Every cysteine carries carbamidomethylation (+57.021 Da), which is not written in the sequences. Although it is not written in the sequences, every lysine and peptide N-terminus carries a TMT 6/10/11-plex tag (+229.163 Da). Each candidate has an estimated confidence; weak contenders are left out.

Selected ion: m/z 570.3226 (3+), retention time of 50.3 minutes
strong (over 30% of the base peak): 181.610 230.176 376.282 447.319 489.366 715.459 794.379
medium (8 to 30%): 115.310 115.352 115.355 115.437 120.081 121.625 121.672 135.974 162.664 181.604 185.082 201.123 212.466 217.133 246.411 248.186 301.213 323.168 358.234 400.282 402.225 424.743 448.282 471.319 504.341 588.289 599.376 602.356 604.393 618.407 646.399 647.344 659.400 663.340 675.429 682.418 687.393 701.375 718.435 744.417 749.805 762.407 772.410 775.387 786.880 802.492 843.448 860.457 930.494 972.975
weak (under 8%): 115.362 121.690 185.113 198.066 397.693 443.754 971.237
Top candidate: AAMSGM[Oxidation]LSPELK
How sure: 60%
Close rivals: AAM[Oxidation]SGMLSPELK, probability 35%
The fragments leave the site open.
Precursor neutral mass: 1707.946 Da
Matched peaks (top candidate):
376.282  y1+
489.366  y2+
618.407  y3+
715.459  y4+
358.234  y4++
802.492  y5+
301.213  b1+
647.344  b5+
794.379  b6+
930.494  b8-CH4SO+

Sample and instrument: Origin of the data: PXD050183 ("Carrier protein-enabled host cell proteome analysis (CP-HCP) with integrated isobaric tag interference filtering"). Sample source (organism): Escherichia coli. Experimental condition: strain: DH5-alpha; material: cell lysate digest; medium: LB broth. Digest: trypsin. The measurements used Orbitrap Fusion as the mass spectrometer and HCD for fragmentation.